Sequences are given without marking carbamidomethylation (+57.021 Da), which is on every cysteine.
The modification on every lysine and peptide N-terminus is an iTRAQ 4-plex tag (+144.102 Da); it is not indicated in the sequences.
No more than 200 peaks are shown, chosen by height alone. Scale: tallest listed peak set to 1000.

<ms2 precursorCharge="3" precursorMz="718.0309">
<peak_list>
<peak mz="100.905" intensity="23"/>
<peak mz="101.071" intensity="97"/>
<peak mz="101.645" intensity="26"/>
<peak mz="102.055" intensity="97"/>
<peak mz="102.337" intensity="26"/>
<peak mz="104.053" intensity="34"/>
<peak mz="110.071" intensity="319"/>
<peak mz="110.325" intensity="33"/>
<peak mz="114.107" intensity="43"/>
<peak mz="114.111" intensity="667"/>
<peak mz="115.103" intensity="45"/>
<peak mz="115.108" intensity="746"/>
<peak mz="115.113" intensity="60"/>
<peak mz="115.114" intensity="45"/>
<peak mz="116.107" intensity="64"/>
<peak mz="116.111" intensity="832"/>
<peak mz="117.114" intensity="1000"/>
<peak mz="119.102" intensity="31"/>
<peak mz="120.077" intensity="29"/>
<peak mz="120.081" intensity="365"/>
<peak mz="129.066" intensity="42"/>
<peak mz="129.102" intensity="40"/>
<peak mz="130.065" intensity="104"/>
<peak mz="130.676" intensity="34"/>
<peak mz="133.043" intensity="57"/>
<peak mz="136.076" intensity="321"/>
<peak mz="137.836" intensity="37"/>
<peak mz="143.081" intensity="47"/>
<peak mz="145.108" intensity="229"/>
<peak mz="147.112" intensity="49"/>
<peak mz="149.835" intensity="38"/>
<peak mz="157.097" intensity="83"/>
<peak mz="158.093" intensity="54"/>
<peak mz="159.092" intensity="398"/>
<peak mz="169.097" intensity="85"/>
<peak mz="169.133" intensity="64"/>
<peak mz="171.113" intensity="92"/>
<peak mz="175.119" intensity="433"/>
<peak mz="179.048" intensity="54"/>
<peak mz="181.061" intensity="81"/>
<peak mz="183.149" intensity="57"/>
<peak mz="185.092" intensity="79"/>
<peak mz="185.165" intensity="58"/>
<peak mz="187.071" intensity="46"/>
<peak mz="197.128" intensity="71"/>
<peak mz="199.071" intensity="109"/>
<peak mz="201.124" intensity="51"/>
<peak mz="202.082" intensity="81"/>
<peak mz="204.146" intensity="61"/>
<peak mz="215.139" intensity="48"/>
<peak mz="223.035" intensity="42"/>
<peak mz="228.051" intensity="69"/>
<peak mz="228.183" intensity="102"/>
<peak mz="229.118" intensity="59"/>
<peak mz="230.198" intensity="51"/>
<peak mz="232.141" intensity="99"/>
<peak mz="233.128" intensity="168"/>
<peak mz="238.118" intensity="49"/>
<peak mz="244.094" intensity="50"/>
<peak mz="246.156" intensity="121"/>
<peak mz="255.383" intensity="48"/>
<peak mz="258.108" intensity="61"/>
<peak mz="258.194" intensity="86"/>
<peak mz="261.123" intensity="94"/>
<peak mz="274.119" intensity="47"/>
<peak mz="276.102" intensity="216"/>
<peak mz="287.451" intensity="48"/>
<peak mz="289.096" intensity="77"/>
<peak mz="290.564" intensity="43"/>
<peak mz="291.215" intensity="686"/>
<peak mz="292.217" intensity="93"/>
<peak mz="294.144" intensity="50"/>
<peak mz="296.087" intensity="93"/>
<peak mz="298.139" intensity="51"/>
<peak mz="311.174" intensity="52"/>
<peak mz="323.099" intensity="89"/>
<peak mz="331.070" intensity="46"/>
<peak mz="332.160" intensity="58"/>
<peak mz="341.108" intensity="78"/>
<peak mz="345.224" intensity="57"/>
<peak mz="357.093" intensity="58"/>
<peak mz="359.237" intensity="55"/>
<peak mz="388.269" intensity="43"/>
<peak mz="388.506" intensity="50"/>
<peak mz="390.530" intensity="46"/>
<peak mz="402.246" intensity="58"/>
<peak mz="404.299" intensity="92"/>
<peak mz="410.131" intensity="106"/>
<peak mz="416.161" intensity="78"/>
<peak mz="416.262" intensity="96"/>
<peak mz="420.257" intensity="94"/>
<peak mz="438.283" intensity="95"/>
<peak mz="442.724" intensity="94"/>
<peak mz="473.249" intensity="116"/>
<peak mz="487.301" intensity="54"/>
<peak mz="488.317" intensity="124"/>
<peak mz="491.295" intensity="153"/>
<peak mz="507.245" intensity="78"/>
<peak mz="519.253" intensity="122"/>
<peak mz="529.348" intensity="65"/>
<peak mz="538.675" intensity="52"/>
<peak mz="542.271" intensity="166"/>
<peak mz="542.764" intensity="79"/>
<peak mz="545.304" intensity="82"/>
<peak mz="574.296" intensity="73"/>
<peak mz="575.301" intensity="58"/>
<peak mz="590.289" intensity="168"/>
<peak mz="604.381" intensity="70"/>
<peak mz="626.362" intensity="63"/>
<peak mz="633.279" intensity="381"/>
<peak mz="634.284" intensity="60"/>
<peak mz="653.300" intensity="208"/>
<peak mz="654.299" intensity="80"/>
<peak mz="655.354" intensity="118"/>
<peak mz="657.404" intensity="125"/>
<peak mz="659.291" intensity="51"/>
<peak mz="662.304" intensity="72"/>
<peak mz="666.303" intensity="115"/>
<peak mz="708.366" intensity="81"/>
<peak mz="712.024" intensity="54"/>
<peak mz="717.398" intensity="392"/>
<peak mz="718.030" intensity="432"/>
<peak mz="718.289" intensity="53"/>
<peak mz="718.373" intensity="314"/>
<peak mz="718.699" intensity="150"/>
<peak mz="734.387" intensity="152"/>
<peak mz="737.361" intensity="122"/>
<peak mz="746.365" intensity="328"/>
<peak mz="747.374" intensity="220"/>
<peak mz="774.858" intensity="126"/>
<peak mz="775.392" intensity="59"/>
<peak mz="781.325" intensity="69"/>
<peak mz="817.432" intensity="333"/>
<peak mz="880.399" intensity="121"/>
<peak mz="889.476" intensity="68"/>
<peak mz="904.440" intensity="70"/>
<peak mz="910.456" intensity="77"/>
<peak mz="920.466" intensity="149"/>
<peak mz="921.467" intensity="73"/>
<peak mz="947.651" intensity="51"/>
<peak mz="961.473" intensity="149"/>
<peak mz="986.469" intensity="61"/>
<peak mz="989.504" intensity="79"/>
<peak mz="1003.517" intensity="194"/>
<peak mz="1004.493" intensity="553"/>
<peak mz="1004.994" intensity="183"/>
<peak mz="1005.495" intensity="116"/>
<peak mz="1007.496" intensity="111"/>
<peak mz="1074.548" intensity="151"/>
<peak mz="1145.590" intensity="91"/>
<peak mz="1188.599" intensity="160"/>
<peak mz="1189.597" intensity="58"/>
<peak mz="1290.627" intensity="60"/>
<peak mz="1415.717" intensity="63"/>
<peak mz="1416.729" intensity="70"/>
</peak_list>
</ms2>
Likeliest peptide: STGEAFVQFASQEIAEK, carrying a sodium ion in place of a proton (+21.982 Da) at an undetermined site
Posterior probability: 0.90
Alternative assignments: none
Measured neutral mass: 2151.071 Da
Interpreted peaks:
  101.071 imm Q
  102.055 imm E
  114.107 reporter ion
  114.111 reporter ion
  115.103 reporter ion
  115.108 reporter ion
  115.113 reporter ion
  115.114 reporter ion
  116.107 reporter ion
  116.111 reporter ion
  117.114 reporter ion
  120.081 imm F
  145.108 whole tag
  204.146 a1+
  232.141 b1+
  258.108 internal-GEA
  291.215 y1+
  292.217 y1+ M+1
  402.246 y2-H2O+
  420.257 y2+
  491.295 y3+
  519.253 b4+
  590.289 b5+
  604.381 y4+
  708.366 y11++
  712.024 precursor-H2O+++
  718.030 precursor+++
  737.361 b6+
  910.456 y15++
  1188.599 y9+
  1189.597 y9+ M+1
  1415.717 y11+
  1416.729 y11+ M+1
Likely also present: AQECLPYAAWCQLAVAR (3+, m/z 717.69): y1+ 175.119, y2+ 246.156, y3+ 345.224, y4+ 416.262, b3+ 473.249, y5+ 529.348, b4+ 633.279, y6+ 657.404, b5+ 746.365, y7+ 817.432, y8+ 1003.517, y9+ 1074.548, y10+ 1145.590

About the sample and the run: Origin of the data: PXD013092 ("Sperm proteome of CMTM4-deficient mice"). This one is from Mus musculus. Experimental condition: material: sperm; itraq mix: Cmtm4 knockout and wild type. Cleaved with trypsin. Spectrometer: Q Exactive.